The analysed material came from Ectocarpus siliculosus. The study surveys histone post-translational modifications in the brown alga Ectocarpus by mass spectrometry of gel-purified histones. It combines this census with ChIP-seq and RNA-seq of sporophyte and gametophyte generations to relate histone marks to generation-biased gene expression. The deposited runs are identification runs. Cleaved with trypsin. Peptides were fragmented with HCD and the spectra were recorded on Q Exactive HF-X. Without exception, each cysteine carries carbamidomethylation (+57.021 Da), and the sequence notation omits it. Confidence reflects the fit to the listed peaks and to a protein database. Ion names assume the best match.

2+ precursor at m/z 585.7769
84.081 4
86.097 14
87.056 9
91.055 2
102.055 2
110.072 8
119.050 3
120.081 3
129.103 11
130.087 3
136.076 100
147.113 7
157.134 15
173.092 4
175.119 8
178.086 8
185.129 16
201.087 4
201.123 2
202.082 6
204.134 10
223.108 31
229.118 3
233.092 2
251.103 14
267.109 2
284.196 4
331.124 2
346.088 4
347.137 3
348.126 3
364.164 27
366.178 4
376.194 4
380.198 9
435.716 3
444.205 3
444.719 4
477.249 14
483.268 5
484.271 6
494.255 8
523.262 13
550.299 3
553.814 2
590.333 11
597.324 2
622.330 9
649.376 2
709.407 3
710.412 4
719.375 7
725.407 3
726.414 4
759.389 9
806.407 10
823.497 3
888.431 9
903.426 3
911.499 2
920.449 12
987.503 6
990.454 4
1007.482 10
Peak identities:
147.11	y1
204.13	y2
364.16	y3
477.25	y4
590.33	y5
719.38	y6
806.41	y7
920.45	y8
1007.48	y9
251.10	b2
129.10	y1-18
130.09	y1-17
903.43	y8-17
990.45	y9-17
233.09	b2-18
347.14	b3-18
223.11	a2
202.08	int SN
331.12	int NSE
444.21	int NSEL
84.08	imm. K-17
86.10	imm. L/I
87.06	imm. N
102.06	imm. E
136.08	imm. Y
Suggested sequence: YSNSELLCGK (confident, 99%)
Modified residues: only the fixed ones | Molecular formula: C49H79N13O18S | Calculated mass: 1169.5387 Da | Backbone bonds with an ion: 9 of 9 | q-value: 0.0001 | Species: Ectocarpus siliculosus | Neutral mass: 1169.539 Da | Order not fixed by the main ion series: none
Probably co-isolated: AIVEHVFGGSR, 2+, precursor 586.31. Ions: y1 175.12, b2 185.13, b3 284.20, y4 376.19, y5 523.26, b5 550.30, y6 622.33, y7 759.39, y8 888.43, y9 987.50